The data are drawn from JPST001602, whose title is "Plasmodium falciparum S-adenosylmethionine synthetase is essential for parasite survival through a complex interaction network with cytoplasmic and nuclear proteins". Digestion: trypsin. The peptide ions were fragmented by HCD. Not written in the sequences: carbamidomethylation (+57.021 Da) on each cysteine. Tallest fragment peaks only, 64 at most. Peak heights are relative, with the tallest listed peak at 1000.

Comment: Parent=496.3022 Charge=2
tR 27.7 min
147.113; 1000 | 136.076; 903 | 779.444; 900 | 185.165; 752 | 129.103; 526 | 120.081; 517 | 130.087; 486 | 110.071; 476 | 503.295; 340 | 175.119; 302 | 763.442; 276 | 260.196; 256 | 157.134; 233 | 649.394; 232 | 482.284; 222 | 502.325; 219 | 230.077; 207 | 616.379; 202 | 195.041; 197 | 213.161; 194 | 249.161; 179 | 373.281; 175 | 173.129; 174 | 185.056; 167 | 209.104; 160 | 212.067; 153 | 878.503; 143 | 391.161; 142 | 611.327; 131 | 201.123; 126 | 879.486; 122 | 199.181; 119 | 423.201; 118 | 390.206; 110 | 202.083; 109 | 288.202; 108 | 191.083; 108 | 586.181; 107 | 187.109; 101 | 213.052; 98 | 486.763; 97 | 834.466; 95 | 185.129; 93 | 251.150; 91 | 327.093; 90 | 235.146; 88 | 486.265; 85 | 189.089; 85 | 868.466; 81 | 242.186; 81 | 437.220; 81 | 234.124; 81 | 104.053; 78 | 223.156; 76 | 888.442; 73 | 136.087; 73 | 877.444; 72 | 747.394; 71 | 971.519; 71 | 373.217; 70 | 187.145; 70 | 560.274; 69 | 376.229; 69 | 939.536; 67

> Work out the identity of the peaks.
y1 +R 175.119, y2 +I 288.202, y4 +NT 503.295, y5 +I 616.379, y6 +Y 779.444, y7 +V 878.503, b2 +LV 213.161, b3 +Y 376.229, y4-NH3 486.265, a2 185.165, imm Y 136.076

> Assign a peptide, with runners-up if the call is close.
LVYINTIR (confidence 0.99)

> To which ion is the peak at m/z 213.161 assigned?
Ion: b2. m/z: 213.161. Corresponds to the first 2 residues (LV), charge 1+.

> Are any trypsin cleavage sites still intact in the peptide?
No.

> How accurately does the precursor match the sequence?
Calculated m/z: 496.3004; error: +3.7 ppm.

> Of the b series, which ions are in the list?
b2 and b3.